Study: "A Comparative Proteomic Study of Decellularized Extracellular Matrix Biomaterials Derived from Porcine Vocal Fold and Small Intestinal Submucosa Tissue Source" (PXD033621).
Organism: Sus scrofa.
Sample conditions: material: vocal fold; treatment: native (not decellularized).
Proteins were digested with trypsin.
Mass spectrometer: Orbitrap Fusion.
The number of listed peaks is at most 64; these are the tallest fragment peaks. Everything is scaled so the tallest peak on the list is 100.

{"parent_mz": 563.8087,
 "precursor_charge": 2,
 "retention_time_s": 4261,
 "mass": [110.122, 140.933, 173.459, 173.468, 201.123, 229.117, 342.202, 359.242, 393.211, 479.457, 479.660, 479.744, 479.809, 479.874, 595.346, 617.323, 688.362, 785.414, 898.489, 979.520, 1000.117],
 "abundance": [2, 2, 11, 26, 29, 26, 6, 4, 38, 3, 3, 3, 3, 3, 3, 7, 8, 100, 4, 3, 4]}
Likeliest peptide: DLIPAEEALR [99%]
Elemental formula: C49H83N13O17
Precursor error: -0.1 ppm
Bond coverage: 5 of 9
Residues whose order the peaks leave open: D1-L2, A8-R10
Ion assignments: 201.123 -> a2 | 229.117 -> b2 | 342.202 -> b3 | 359.242 -> y3 | 393.211 -> y7(2+) | 617.323 -> y5 | 688.362 -> y6 | 785.414 -> y7 | 898.489 -> y8